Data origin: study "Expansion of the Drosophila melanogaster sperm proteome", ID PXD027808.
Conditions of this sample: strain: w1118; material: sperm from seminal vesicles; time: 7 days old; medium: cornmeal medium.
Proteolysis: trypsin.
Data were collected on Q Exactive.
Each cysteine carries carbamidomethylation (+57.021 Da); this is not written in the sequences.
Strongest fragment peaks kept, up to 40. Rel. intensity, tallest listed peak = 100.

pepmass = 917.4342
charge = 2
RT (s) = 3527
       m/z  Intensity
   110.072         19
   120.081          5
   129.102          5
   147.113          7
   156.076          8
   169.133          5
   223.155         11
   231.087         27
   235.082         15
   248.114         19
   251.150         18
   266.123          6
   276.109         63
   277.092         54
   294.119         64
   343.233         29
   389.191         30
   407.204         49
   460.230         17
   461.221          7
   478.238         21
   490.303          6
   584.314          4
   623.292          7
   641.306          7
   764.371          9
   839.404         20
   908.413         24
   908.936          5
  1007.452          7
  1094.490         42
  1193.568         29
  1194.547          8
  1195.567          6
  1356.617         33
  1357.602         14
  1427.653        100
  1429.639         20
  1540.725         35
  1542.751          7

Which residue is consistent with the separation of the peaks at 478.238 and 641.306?
gap=163.068; residue=tyrosine (Y); residue mass=163.063

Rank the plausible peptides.
[+42.0106]-NHIAYVSNENCFPVK
Certainty: 85%

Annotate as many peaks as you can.
H immonium 110.072
F immonium 120.081
y1-H2O 129.102
y1 147.113
int(HI-CO) 223.155
int(HI) 251.150
a2 266.123
b2-H2O 276.109
b2-NH3 277.092
b2 294.119
y3 343.233
b3-H2O 389.191
b3 407.204
b4-H2O 460.230
b4-NH3 461.221
b4 478.238
y4 490.303
b5-H2O 623.292
b5 641.306
y6 764.371
y14++ 839.404
precursor-H2O++ 908.413
y8 1007.452
y9 1094.490
y10 1193.568
y11 1356.617
y12 1427.653
y13 1540.725